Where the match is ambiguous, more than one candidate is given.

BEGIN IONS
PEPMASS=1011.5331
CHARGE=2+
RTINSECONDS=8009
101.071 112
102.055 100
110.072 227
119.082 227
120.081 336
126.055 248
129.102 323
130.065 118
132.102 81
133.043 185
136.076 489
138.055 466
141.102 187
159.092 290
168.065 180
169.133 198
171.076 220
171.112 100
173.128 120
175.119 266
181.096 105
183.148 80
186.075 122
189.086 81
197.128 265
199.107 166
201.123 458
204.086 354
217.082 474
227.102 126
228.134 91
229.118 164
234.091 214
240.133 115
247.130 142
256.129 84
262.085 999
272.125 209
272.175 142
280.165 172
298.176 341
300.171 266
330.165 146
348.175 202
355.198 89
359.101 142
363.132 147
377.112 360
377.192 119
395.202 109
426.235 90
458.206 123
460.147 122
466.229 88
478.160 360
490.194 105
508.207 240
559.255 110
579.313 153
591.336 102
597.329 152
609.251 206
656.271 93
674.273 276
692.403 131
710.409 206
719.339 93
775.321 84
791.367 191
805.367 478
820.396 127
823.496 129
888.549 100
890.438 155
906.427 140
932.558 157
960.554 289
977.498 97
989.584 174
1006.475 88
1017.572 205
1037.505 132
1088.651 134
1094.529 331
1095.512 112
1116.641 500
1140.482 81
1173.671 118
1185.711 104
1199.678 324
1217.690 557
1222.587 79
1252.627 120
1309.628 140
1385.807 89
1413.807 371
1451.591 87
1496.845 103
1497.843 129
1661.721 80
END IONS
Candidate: DLGPTLLIHGVTPVTC(+57.02)TDL
P(correct): 0.99
Competing matches: n/a
PTMs: carbamidomethylation on C16
Elemental formula: C89H148N22O29S
Monoisotopic mass: 2021.0503 Da
Precursor error: +0.7 ppm
Cleavages seen: 13 of 18
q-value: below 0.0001
From protein: Solute carrier family 12 member 9 (Slc12a9, Q99MR3)
Taxon: Mus musculus
Order not shown by the fragments: D1-L2, G3-L6, P13-V14
Fragment assignments:
* 132.102 = y1
* 247.130 = y2
* 348.175 = y3
* 508.207 = y4
* 609.251 = y5
* 805.367 = y7
* 906.427 = y8
* 229.118 = b2
* 597.329 = b6
* 710.409 = b7
* 823.496 = b8
* 960.554 = b9
* 1017.572 = b10
* 1116.641 = b11
* 1217.690 = b12
* 1413.807 = b14
* 330.165 = y3-H2O
* 490.194 = y4-H2O
* 466.229 = b5-H2O
* 579.313 = b6-H2O
* 692.403 = b7-H2O
* 1199.678 = b12-H2O
* 1496.845 = b15-H2O
* 201.123 = a2
* 932.558 = a9
* 989.584 = a10
* 1088.651 = a11
* 1385.807 = a14
* 256.129 = internal GPT
* 280.165 = internal VTP-H2O
* 298.176 = internal VTP
* 355.198 = internal GVTP
* 359.101 = internal C(+57.02)TD-H2O
* 363.132 = internal TC(+57.02)T
* 377.112 = internal C(+57.02)TD
* 395.202 = internal HGVT
* 458.206 = internal PVTC(+57.02)
* 478.160 = internal TC(+57.02)TD
* 559.255 = internal PVTC(+57.02)T
* 110.072 = imm. H
* 133.043 = imm. C(cam)
* 1497.843 = b15-H2O 13C
Likely co-fragmented peptide: LWYTVDKAPDAWDYSQGFVNEEMIR (3+, m/z 1011.81): y1 175.119, b2 300.171, y6 791.367, y7 890.438, y8 1037.505, y9 1094.529, y10 1222.587, y11 1309.628

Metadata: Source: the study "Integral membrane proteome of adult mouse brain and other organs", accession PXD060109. The analysed material came from Mus musculus. The sample: genotype: wild type; material: kidney; extract: integral membrane fraction (carbonate-extracted); time: adult. Cleavage enzyme: trypsin.